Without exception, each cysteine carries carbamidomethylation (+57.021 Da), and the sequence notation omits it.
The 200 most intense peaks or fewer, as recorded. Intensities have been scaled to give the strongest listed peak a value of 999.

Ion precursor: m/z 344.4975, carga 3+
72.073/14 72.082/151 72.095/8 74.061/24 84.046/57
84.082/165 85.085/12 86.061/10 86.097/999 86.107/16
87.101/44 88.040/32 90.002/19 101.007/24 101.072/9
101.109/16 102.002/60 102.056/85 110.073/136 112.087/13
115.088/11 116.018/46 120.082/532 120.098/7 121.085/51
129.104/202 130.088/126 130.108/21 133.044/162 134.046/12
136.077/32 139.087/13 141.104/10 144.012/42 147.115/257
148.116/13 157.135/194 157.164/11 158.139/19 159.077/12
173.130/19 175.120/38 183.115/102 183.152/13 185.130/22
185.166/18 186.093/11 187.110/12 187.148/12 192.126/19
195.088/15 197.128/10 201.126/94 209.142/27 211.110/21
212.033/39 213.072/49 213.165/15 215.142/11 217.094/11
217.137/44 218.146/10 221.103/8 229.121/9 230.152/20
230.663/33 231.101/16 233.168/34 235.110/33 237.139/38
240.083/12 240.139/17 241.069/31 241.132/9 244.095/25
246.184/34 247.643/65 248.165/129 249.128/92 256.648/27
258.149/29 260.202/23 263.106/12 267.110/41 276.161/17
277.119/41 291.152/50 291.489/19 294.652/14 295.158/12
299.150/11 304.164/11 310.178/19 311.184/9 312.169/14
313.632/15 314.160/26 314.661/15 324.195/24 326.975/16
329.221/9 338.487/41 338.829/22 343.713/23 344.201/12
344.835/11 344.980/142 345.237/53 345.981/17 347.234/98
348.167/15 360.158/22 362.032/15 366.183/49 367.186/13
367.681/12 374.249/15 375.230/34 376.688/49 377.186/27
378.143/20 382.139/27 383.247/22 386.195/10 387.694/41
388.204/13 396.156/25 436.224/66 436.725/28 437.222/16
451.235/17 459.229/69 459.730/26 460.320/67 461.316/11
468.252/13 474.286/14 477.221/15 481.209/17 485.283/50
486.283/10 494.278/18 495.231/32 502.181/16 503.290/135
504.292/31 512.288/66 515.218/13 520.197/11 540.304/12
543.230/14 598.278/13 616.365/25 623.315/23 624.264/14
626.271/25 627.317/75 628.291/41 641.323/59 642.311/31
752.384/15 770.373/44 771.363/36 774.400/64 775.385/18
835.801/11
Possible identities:
* CPFDEHVK [99%]
Formula: C45H66N12O14S
Monoisotopic mass: 1030.4542 Da
Species: Bos taurus
Neutral mass: 1030.471 Da
Ion assignments: 147.115 (y1) | 74.061 (y1^2) | 246.184 (y2) | 383.247 (y3) | 192.126 (y3^2) | 512.288 (y4) | 256.648 (y4^2) | 627.317 (y5) | 314.160 (y5^2) | 387.694 (y6^2) | 436.224 (y7^2) | 291.152 (y7^3) | 520.197 (b4) | 129.104 (y1-H2O) | 130.088 (y1-NH3) | 494.278 (y4-H2O) | 247.643 (y4-H2O^2) | 240.083 (b2-H2O) | 502.181 (b4-H2O) | 133.044 (a1) | 338.487 (parent-H2O^3) | 360.158 (internal-PFD) | 366.183 (internal-EHV) | 382.139 (internal-DEH) | 481.209 (internal-DEHV) | 72.082 (Imm-V) | 84.046 (Imm-E-H2O) | 84.082 (Imm-K-NH3) | 88.040 (Imm-D) | 101.109 (Imm-K) | 102.056 (Imm-E) | 110.073 (Imm-H) | 120.082 (Imm-F) | 85.085 (Imm-K-NH3 13C) | 121.085 (Imm-F 13C) | 130.108 (y1-H2O 13C) | 134.046 (a1 13C) | 291.489 (y7^3 13C) | 314.661 (y5^2 13C) | 367.186 (internal-EHV 13C) | 436.725 (y7^2 13C)

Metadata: Species of origin: Homo sapiens. Experimental condition: strain: HK-2; material: cells; treatment: sodium oxalate. Enzyme: trypsin. These are HCD spectra acquired on Q Exactive.